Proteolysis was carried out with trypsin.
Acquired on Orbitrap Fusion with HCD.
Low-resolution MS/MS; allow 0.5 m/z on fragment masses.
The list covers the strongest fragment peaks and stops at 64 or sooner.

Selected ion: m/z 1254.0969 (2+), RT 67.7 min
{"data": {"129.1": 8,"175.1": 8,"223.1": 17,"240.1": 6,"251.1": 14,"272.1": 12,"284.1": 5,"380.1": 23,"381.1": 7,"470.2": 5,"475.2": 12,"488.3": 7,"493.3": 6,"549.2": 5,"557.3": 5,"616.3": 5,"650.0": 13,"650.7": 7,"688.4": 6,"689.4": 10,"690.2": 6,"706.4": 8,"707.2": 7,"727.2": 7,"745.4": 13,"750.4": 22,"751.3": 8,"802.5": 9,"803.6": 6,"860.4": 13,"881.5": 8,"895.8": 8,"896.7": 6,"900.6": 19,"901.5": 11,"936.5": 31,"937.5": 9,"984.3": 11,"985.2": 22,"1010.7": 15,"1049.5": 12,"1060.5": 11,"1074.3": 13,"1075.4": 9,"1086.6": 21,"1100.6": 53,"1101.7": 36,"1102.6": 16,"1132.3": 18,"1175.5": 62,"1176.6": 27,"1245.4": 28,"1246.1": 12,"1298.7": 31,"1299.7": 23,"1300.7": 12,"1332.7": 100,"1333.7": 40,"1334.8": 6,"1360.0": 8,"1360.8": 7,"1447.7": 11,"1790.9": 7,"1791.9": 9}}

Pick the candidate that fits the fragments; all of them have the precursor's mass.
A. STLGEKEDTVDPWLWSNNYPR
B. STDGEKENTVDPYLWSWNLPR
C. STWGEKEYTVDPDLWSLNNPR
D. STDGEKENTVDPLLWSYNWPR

A.

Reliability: high
Matched peaks: 1332.7 y10, 1175.5 b11, 1333.7 y10+i, 936.5 y7, 1245.4 parent-H2O²⁺, 1176.6 b11+i, 750.4 y6, 1010.7 y16²⁺, 745.4 b7, 860.4 b8, 1049.5 y8, 272.1 y2, 1060.5 b10, 1447.7 y11, 937.5 y7+i, 175.1 y1, 751.3 y6+i, 488.3 b5, 470.2 b5-H2O, 284.1 b3-H2O, 616.3 b6, 549.2 y4